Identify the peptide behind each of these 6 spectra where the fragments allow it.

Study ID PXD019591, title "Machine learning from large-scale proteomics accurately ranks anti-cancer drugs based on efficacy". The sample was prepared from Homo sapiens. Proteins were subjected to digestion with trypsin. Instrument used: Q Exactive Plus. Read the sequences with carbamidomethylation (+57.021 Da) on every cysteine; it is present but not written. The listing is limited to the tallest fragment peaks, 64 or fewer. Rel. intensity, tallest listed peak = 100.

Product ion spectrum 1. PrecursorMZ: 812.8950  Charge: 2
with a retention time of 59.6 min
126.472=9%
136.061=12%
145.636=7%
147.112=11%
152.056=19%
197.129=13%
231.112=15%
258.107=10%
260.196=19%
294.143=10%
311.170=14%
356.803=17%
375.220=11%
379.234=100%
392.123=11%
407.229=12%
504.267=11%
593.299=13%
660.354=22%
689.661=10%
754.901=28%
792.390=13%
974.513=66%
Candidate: QLS(ph)LEGSGLGVEDLK
Posterior probability: 98%
Peaks accounted for:
147.112 → y1
260.196 → y2
311.170 → b3-98
375.220 → y3
392.123 → b3-17
504.267 → y4
660.354 → y6
974.513 → y10

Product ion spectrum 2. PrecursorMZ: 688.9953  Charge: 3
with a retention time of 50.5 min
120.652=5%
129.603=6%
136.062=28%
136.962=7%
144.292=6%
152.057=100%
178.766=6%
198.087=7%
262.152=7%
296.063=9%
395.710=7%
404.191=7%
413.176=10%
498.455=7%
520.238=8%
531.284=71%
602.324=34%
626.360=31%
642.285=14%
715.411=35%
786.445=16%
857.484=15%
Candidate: S(ph)GASGASAAPAASAAAALAPSATR
Posterior probability: 75%
Close rivals: SGAS(ph)GASAAPAASAAAALAPSATR (10%)
Same sequence; the site is what is uncertain.
Peaks accounted for (best match):
198.087 → b3-98
296.063 → b3
413.176 → b6-98
531.284 → y5
602.324 → y6
642.285 → b9-98
715.411 → y7
786.445 → y8
857.484 → y9

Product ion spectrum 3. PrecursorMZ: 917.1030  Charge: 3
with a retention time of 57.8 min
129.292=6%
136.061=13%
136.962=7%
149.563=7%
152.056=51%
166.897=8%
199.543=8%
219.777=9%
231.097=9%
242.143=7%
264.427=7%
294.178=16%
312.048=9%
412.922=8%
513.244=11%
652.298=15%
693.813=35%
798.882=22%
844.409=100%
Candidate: LLQETELVEPLT(ph)PSGAM(ox)PNQAQMR
Posterior probability: 60%
Peaks accounted for:
231.097 → internal ET
652.298 → y12^2+
693.813 → y13-98^2+
798.882 → y15-98^2+
844.409 → y7

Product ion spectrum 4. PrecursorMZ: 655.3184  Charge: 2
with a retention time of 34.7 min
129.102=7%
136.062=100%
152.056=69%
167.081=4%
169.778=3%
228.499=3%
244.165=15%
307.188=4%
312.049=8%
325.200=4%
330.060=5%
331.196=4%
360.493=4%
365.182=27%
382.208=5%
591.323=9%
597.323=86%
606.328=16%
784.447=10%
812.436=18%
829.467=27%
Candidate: APRPFGSVS(ph)SPK
Posterior probability: 65%
Close rivals: APRPFGSVSS(ph)PK (15%); APRPFGS(ph)VSSPK (10%)
Same sequence; the site is what is uncertain.
Peaks accounted for (best match):
129.102 → y1-18
244.165 → y2
307.188 → b3-18
325.200 → b3
331.196 → y3
606.328 → precursor-98^2+
784.447 → a8
812.436 → b8

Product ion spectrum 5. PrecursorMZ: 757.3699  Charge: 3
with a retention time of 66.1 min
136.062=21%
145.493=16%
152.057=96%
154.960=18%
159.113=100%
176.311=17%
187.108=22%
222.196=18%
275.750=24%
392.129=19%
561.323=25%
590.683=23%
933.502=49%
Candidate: SVAEGLS(ph)GSLVQEPFQLATEK
Posterior probability: 30%
Close rivals: SVAEGLSGS(ph)LVQEPFQLATEK (30%)
Same sequence; the site is what is uncertain.
Peaks accounted for (best match):
159.113 → a2
187.108 → b2
561.323 → y5
933.502 → y8

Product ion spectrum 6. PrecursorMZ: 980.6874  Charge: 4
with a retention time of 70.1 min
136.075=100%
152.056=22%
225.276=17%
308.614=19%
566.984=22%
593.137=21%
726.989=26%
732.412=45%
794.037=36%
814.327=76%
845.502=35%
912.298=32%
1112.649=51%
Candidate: TFQQIQEEEDDDYPGSYS(ph)PQDPSAGPLLTEELIK
Posterior probability: 20%
Close rivals: TFQQIQEEEDDDYPGSY(ph)SPQDPSAGPLLTEELIK (15%); TFQQIQEEEDDDY(ph)PGSYSPQDPSAGPLLTEELIK (15%)
Same sequence; the site is what is uncertain.
Peaks accounted for (best match):
136.075 → immonium Y
732.412 → y6
845.502 → y7
1112.649 → y10